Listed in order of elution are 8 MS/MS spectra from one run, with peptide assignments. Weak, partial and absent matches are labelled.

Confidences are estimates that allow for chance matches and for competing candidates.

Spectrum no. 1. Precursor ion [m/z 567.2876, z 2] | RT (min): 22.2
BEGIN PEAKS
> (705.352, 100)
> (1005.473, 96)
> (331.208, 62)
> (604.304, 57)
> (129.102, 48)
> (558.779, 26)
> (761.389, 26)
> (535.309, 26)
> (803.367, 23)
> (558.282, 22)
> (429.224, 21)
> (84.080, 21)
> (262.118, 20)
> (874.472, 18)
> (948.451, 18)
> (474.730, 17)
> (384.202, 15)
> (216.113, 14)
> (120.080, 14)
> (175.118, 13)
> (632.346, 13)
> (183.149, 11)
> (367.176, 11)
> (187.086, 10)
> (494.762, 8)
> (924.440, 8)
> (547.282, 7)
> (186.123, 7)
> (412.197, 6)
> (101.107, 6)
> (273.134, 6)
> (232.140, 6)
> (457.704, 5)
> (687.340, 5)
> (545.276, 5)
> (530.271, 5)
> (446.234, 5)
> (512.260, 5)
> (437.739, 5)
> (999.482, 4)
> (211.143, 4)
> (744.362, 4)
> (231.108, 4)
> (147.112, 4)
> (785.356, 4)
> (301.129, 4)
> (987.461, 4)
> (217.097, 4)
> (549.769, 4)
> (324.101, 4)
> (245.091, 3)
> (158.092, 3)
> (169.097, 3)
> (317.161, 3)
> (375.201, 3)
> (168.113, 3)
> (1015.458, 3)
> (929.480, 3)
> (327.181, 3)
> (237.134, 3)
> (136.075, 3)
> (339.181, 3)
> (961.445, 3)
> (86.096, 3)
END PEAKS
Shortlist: unknown

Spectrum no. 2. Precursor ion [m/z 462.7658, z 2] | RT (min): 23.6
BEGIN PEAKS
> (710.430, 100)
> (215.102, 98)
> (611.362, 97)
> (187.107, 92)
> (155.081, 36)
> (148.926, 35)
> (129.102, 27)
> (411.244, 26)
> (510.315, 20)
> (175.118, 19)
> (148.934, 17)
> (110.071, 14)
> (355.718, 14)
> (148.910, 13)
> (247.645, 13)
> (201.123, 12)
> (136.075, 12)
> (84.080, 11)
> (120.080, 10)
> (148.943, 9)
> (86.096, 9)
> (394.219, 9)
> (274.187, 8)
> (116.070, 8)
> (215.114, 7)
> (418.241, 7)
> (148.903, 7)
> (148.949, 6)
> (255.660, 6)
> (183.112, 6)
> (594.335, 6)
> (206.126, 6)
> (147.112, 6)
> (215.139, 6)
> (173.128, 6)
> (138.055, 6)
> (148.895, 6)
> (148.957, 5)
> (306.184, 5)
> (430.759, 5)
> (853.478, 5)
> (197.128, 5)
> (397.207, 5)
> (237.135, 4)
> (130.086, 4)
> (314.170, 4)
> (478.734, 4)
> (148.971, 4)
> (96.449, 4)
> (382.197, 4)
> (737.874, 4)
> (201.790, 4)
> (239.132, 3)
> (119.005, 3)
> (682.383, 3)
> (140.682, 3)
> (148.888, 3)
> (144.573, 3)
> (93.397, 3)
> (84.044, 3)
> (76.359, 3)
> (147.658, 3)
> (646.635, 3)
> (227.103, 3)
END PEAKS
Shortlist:
- AE[Methyl]VTVHVR (prob. 90%)
Residues whose order the peaks leave open: A1-E2
Explained peaks:
ion	m/z
y1 +R	175.118
y2 +V	274.187
y3 +H	411.244
y4 +V	510.315
y4^2	255.660
y5 +T	611.362
y5^2	306.184
y6 +V	710.430
y6^2	355.718
b2 +AE[Methyl]	215.102
b3 +V	314.170
y3-NH3	394.219
y5-NH3	594.335
y7-H2O^2	418.241
b4-H2O	397.207
a2	187.107
internal VT-CO	173.128
internal VT-H2O	183.112
internal VT	201.123
internal VH	237.135
Imm-H	110.071

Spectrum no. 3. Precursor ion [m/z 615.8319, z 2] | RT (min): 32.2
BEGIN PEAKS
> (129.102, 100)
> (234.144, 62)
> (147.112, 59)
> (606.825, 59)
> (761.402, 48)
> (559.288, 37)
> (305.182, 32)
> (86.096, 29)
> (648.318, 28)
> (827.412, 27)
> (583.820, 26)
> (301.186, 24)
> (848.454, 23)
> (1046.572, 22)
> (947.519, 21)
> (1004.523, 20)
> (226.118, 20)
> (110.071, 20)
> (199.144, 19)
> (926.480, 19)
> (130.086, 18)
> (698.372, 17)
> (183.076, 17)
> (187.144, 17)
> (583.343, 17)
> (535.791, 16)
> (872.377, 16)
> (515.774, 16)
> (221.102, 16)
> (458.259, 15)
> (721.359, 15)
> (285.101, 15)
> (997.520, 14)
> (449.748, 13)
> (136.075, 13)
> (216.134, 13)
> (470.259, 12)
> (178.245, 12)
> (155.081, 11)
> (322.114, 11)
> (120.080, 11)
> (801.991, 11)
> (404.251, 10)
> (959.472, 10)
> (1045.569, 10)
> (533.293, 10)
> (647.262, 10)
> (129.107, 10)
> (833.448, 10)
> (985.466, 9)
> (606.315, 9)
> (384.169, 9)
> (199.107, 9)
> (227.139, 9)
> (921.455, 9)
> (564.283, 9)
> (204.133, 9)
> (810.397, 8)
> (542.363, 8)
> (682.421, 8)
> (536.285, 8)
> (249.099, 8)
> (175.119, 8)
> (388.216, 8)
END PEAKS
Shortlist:
- [Delta:H(2)C(2)]-LSDKLDEVASK (prob. 55%)
- other (prob. 45%)
Explained peaks:
ion	m/z
y1 +K	147.112
y2 +S	234.144
y3 +A	305.182
y4 +V	404.251
y5 +E	533.293
y6 +D	648.318
y7 +L	761.402
y9 +DK	1004.523
b2 +[Delta:H(2)C(2)]-LS	227.139
b4 +DK	470.259
b5 +L	583.343
b6 +D	698.372
b7 +E	827.412
b8 +V	926.480
b9 +A	997.520
y1-H2O	129.102
y1-NH3	130.086
y2-H2O	216.134
a2	199.144
p-H2O^2	606.825
Imm-L/I	86.096

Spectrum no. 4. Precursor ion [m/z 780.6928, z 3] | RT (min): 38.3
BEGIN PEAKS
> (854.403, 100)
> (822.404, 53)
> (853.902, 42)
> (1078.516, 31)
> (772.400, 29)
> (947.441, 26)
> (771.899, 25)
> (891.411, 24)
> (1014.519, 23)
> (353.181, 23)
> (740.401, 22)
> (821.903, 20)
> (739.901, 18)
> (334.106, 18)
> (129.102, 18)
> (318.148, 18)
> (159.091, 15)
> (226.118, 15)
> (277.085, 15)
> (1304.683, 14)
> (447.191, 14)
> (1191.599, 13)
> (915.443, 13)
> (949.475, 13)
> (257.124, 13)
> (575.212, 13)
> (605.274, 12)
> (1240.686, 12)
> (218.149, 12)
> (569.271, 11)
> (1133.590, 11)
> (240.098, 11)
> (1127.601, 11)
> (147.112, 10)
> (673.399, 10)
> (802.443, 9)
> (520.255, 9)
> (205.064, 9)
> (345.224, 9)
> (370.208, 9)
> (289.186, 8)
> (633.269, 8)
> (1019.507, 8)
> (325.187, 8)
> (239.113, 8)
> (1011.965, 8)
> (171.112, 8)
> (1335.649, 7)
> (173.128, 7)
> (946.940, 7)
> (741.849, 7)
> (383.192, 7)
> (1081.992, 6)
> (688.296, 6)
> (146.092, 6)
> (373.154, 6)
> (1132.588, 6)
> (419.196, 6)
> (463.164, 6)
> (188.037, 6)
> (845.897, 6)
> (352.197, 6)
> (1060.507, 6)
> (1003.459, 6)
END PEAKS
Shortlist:
- DSDNFGFELRSGVFKDFC[Carbamidomethyl]AK with an M+1 precursor (prob. 25%)
- MDSEEM[Oxidation]HISAEAC[Carbamidomethyl]KIVNETK with an M+2 precursor (prob. 20%)
- other (prob. 55%)
Different peptides fit this precursor.
Explained peaks, taking the likeliest candidate:
ion	m/z
y1 +K	147.112
y2 +A	218.149
y7	915.443
y8 +V	1014.519
y1-H2O	129.102
y18-NH3^2	1060.507

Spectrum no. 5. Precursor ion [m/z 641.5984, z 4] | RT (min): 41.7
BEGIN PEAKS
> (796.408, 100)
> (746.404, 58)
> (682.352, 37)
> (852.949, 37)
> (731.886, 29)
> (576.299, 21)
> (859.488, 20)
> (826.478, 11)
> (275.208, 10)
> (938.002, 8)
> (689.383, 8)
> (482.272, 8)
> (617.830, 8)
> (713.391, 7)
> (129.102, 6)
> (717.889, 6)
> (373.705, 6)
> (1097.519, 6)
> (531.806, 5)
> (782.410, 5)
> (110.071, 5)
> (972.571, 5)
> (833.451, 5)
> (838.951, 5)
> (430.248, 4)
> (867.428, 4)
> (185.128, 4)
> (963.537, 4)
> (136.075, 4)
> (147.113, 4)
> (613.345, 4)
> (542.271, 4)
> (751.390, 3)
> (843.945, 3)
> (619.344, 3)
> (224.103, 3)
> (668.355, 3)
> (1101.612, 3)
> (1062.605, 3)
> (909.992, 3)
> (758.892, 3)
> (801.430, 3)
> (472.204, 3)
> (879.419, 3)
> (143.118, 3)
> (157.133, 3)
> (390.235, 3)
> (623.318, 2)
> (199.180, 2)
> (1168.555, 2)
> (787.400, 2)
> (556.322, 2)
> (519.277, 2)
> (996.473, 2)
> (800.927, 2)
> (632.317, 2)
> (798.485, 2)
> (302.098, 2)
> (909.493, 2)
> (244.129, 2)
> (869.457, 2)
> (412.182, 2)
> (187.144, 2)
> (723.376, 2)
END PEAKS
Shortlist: no confident match

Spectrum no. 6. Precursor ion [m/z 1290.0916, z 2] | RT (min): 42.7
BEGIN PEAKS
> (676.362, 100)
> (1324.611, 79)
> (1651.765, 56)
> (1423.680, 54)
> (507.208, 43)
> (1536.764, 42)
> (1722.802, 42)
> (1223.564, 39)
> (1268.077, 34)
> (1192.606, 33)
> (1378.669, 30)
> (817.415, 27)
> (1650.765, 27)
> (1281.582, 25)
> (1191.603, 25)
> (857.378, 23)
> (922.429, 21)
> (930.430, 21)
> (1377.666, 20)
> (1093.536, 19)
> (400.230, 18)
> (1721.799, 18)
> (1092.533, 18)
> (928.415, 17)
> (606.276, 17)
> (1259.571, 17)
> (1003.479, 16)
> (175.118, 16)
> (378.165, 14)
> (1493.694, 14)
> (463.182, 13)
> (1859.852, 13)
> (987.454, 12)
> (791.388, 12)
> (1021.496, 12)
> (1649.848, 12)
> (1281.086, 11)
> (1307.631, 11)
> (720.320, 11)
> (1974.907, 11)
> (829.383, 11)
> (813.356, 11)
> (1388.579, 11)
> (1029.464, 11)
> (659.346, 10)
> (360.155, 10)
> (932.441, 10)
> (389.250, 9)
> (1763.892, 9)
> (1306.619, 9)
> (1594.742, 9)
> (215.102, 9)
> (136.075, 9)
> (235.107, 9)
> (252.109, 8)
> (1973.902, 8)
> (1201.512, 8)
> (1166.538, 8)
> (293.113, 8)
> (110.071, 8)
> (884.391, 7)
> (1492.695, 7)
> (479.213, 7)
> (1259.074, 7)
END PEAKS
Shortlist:
- ASYEVNH[Carbamidomethyl]AGTDADVAVMDGTELTR (prob. 65%)
- other (prob. 35%)
Explained peaks:
ion	m/z
y1 +R	175.118
y3 +LT	389.250
y6 +GTE	676.362
y7 +D	791.388
y8 +M	922.429
y9 +V	1021.496
y10 +A	1092.533
y11 +V	1191.603
y12 +D	1306.619
y13 +A	1377.666
y14 +D	1492.695
y16 +GT	1650.765
y17 +A	1721.799
b13	1388.579
b16^2 +VAV	829.383
y9-H2O	1003.479
p-H2O^2	1281.086
p-NH3^2	1281.582
internal SYEV	479.213
Imm-H	110.071
Imm-Y	136.075
y10 isotope	1093.536
y11 isotope	1192.606
y12 isotope	1307.631
y13 isotope	1378.669

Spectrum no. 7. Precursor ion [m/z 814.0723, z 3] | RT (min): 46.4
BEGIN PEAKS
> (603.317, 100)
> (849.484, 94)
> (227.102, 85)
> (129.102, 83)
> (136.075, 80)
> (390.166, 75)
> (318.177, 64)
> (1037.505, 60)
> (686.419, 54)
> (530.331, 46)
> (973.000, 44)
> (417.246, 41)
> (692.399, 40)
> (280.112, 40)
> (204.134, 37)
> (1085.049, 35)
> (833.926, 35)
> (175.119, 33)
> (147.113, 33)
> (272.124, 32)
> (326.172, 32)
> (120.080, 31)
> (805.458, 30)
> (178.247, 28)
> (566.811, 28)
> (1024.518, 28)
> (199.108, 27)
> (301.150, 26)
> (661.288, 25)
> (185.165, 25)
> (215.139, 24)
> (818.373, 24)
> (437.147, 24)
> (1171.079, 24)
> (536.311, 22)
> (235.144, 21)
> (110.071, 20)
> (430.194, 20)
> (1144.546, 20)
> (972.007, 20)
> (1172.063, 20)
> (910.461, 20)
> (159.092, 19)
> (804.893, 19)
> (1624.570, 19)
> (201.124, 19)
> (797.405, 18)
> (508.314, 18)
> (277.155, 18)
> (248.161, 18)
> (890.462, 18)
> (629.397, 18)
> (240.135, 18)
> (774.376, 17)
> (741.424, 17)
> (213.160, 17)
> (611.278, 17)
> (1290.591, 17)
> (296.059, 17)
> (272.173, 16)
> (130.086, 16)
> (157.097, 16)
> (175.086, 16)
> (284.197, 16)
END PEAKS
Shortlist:
- VGDPEYISGEKDW[Oxidation]VYGVLVNGK (prob. 70%)
- other (prob. 30%)
Explained peaks:
ion	m/z
y1 +K	147.113
y2 +G	204.134
y3 +N	318.177
y4 +V	417.246
y5 +L	530.331
y6 +V	629.397
y7 +G	686.419
y8 +Y	849.484
y15^2	833.926
y16^2 +I	890.462
y17^2 +Y	972.007
y19^2 +PE	1085.049
y21^2 +GD	1171.079
b2 +VG	157.097
b3 +D	272.124
b6 +PEY	661.288
b7 +I	774.376
b12	1290.591
y1-NH3	130.086
y3-NH3	301.150
a2	129.102
internal VL-CO	185.165
internal PE-CO	199.108
internal IS	201.124
internal VL	213.160
internal PE	227.102
internal YI	277.155
internal PEY	390.166
internal GEKD	430.194
Imm-Y	136.075
Imm-W	159.092

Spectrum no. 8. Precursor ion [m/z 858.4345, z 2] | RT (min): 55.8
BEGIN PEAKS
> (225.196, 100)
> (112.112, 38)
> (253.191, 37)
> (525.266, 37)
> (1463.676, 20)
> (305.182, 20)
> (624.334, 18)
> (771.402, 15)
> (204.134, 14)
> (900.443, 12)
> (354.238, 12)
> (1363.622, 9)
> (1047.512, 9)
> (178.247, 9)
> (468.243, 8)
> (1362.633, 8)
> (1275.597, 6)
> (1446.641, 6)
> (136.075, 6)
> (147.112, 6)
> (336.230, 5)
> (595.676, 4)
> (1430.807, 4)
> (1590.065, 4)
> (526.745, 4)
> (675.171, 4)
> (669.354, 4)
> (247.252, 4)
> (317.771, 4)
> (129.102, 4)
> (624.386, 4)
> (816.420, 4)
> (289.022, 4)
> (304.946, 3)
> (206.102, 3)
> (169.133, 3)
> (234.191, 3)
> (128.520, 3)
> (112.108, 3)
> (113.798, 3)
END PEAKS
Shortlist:
- [Delta:H(2)C(2)]-LLTSNNFEFVGYTGK (prob. 85%)
- other (prob. 15%)
Residues whose order the peaks leave open: L1-L2
Explained peaks:
ion	m/z
y1 +K	147.112
y2 +G	204.134
y3 +T	305.182
y4 +Y	468.243
y5 +G	525.266
y6 +V	624.334
y7 +F	771.402
y8 +E	900.443
y9 +F	1047.512
y11 +NN	1275.597
y12 +S	1362.633
y13 +T	1463.676
b2 +[Delta:H(2)C(2)]-LL	253.191
b3 +T	354.238
b6 +SNN	669.354
b7 +F	816.420
y1-H2O	129.102
y13-NH3	1446.641
b3-H2O	336.230
a1	112.112
a2	225.196
Imm-Y	136.075

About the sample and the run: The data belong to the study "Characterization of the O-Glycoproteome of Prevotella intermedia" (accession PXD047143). Organism(s): Prevotella intermedia ATCC 25611 = DSM 20706. The sample: strain: ATCC 25611. Proteolytic enzyme: trypsin. The data come from Orbitrap Fusion Lumos.